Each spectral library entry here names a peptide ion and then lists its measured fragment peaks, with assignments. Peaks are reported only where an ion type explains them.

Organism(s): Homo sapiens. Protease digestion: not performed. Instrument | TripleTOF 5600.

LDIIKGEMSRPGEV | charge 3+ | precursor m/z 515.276
#1 201.122:280 "a_2"
#2 401.210:204 "y_4"
#3 644.341:153 "y_6"
#4 658.365:417 "y_12 2+"
#5 715.864:183 "y_13 2+"
#6 775.378:294 "y_7"
#7 961.437:1000 "y_9"
#8 1089.530:531 "y_10"
#9 1143.628:177 "b_10"
#10 1202.621:275 "y_11"
#11 1315.702:542 "y_12"
#12 1426.735:197 "b_13"
#13 1430.743:660 "y_13"
#14 1543.820:815 "parent"
Reliability: 99%

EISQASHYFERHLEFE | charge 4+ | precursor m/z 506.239
#1 110.072:525 "H immonium"
#2 120.082:1000 "F immonium"
#3 130.049:156 "y_1-H2O"
#4 148.061:310 "y_1"
#5 216.095:412 "int. SQ"
#6 225.097:253 "int. SH"
#7 225.118:197 "b_2-H2O"
#8 295.131:411 "y_2"
#9 301.130:132 "int. HY"
#10 812.412:235 "y_6-H2O"
#11 1106.515:236 "y_8"
#12 1269.598:212 "y_9"
#13 1406.634:182 "y_10"
#14 1485.711:514 "b_12"
#15 1546.714:138 "y_12-H2O"
#16 1564.719:651 "y_12"
#17 1779.798:878 "y_14"
Reliability: 99%

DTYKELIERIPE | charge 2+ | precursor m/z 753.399
#1 136.078:204 "Y immonium"
#2 245.113:469 "y_2"
#3 514.296:142 "y_4"
#4 637.279:121 "b_5"
#5 643.337:152 "y_5"
#6 756.432:288 "y_6"
#7 869.506:171 "y_7"
#8 980.544:103 "y_8-H2O"
#9 998.545:746 "y_8"
#10 1126.643:183 "y_9"
#11 1233.692:198 "a_10"
#12 1261.689:157 "b_10"
#13 1505.765:1000 "parent"
Reliability: 99%